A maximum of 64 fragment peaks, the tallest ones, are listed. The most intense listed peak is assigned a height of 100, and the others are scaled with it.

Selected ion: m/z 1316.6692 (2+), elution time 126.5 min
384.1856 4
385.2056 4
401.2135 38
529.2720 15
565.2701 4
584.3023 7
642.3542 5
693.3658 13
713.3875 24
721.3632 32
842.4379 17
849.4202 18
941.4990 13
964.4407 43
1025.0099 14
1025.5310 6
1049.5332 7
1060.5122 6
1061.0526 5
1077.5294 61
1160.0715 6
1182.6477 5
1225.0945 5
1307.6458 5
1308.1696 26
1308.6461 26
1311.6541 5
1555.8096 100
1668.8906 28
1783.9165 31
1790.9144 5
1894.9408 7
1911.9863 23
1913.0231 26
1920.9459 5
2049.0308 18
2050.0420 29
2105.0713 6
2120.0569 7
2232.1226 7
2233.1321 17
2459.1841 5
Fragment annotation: 401.2135 y3 +PER, 529.2720 y4 +Q, 642.3542 y5 +L, 713.3875 y6 +A, 842.4379 y7 +E, 941.4990 y8 +V, 1182.6477 y10 +QL, 1555.8096 y13 +PFE, 1668.8906 y14 +L, 1783.9165 y15 +D, 1911.9863 y16 +Q, 2049.0308 y17 +H, 1025.0099 y17^2, 2120.0569 y18 +A, 1160.0715 y20^2 +AQ, 385.2056 b4, 584.3023 b6 +QA, 721.3632 b7 +H, 849.4202 b8 +Q, 964.4407 b9 +D, 1077.5294 b10 +L, 1790.9144 b16, 2232.1226 b20, 384.1856 y3-17, 1894.9408 y16-17, 1060.5122 b10-17, 693.3658 a7, 1049.5332 a10, 1307.6458 p-18^2, 1308.1696 p-17^2, 2050.0420 y17 M+1, 2233.1321 b20 M+1
Candidate sequences:
- ALEAQAHQDLPFEQLVEALQPER (0.99)
Modified residues: none
Chemical formula: C116H182N32O38
Calculated monoisotopic mass: 2631.3293 Da
Matched intensity: 87%
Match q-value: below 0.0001
Observed mass: 2631.324 Da
Residues whose order the peaks leave open: A1-E3, P11-E13, Q14-L15, P21-R23

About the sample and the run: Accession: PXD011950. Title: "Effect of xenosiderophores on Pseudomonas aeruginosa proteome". The sample comes from Pseudomonas aeruginosa PAO1. Conditions of this sample: strain: PAO1; material: cell lysate; medium: iron-starvation medium. Protease used: trypsin. Note that the instrument was Q Exactive.